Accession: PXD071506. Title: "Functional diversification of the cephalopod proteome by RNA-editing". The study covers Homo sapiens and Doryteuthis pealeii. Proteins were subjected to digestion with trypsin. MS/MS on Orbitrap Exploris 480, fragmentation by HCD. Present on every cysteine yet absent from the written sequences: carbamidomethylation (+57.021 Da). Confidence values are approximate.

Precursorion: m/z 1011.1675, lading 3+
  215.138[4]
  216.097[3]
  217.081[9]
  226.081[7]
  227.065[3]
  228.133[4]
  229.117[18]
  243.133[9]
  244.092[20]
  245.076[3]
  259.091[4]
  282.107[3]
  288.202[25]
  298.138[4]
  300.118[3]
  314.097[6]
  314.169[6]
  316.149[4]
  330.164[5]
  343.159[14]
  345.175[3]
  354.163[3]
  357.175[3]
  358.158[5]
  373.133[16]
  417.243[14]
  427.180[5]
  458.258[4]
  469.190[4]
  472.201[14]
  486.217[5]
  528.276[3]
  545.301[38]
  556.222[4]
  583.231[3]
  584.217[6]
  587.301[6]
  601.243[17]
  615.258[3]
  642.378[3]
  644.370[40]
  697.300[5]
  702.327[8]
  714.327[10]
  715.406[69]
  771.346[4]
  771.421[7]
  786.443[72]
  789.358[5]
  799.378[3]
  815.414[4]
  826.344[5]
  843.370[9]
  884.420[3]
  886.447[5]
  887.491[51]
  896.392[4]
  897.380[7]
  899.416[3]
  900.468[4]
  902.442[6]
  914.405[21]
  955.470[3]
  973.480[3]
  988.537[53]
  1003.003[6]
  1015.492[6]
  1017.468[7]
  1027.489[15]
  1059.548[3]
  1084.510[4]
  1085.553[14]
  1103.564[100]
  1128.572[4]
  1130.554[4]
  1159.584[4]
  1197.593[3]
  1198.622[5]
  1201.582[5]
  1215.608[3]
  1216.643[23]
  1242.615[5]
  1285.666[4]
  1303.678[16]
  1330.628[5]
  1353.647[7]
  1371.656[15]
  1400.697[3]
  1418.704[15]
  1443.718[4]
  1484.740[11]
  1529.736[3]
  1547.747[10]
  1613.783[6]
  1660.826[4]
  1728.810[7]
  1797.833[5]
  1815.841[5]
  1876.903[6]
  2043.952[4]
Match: DLNEELEALKSELEDSLDTTAAVQELR
Certainty: 99%
Lower-ranked matches: none found
Modified residues: none
Theoretical neutral mass: 3030.4881 Da
Bonds covered: 24 of 26
Observed mass: 3030.481 Da
Annotated peaks:
215.138 → int. EL-CO
216.097 → int. NE-CO
217.081 → int. SE
226.081 → int. NE-H2O
227.065 → int. ED-H2O
228.133 → int. LN
229.117 → b2
243.133 → int. EL
244.092 → int. NE
245.076 → int. ED
259.091 → int. EE
288.202 → y2
298.138 → int. DSL-H2O
314.169 → int. LEA
316.149 → int. DSL
330.164 → int. SEL
343.159 → b3
345.175 → int. KSE
357.175 → int. LNE
358.158 → int. LED
373.133 → int. NEE
417.243 → y3
458.258 → int. LKSE
472.201 → b4
486.217 → int. LNEE
528.276 → y4-NH3
545.301 → y4
583.231 → b5-H2O
584.217 → b5-NH3
601.243 → b5
644.370 → y5
697.300 → b6-NH3
714.327 → b6
715.406 → y6
786.443 → y7
826.344 → b7-NH3
843.370 → b7
887.491 → y8
896.392 → b8-H2O
897.380 → b8-NH3
899.416 → b16-H2O(2+)
914.405 → b8
988.537 → y9
1003.003 → y18(2+)
1027.489 → b9
1059.548 → y19(2+)
1085.553 → y10-H2O
1103.564 → y10
1159.584 → y21(2+)
1216.643 → y11
1242.615 → b11
1285.666 → y12-H2O
1303.678 → y12
1353.647 → b12-H2O
1371.656 → b12
1400.697 → y13-H2O
1418.704 → y13
1484.740 → b13
1529.736 → y14-H2O
1547.747 → y14
1613.783 → b14
1660.826 → y15
1728.810 → b15
1797.833 → b16-H2O
1815.841 → b16
1876.903 → y17
2043.952 → b18